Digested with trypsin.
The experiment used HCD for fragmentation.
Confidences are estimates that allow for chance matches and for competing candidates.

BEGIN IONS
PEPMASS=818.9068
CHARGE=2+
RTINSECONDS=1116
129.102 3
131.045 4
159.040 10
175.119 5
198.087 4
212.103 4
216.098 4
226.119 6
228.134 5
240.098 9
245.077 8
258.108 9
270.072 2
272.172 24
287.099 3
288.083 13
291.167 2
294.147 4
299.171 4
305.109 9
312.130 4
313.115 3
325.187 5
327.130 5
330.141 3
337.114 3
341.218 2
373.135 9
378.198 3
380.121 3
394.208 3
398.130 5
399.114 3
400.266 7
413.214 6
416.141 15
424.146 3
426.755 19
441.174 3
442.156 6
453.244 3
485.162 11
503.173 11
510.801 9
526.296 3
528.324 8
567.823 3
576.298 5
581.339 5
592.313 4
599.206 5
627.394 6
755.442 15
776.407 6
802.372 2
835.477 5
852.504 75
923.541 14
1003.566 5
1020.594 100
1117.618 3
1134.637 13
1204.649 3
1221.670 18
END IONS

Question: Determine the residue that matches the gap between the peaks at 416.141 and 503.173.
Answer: The gap comes to 87.032. The residue that fits is serine (S), residue mass 87.032.

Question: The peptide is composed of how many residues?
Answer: 14 amino acid residues.

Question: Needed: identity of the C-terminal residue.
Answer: It is arginine (R).

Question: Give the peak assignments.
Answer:
* 175.12 = y1 +R
* 272.17 = y2 +P
* 400.27 = y3 +K
* 528.32 = y4 +Q
* 627.39 = y5 +V
* 852.50 = y7 +PQ
* 426.76 = y7^2+
* 923.54 = y8 +A
* 1020.59 = y9 +P
* 510.80 = y9^2+
* 1134.64 = y10 +N
* 567.82 = y10^2+
* 1221.67 = y11 +S
* 159.04 = b1 +(carb)-D
* 288.08 = b2 +E
* 416.14 = b3 +Q
* 503.17 = b4 +S
* 835.48 = y7-NH3
* 1003.57 = y9-NH3
* 1117.62 = y10-NH3
* 1204.65 = y11-NH3
* 270.07 = b2-H2O
* 398.13 = b3-H2O
* 399.11 = b3-NH3
* 485.16 = b4-H2O
* 599.21 = b5-H2O
* 131.05 = a1
* 198.09 = int. QS-H2O
* 212.10 = int. NP
* 216.10 = int. QS
* 226.12 = int. PQ
* 228.13 = int. QV
* 240.10 = int. EQ-H2O
* 258.11 = int. EQ
* 312.13 = int. QSN-H2O
* 325.19 = int. PQV
* 330.14 = int. QSN
* 394.21 = int. PAPQ
* 453.24 = int. PQVQ
* 581.34 = int. PQVQK

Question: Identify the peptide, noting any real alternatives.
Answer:
1) (carb)-DEQSNPAPQVQKPR [very high]

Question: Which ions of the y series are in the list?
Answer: y1, y2, y3, y4, y5, y7, y8, y9, y10 and y11.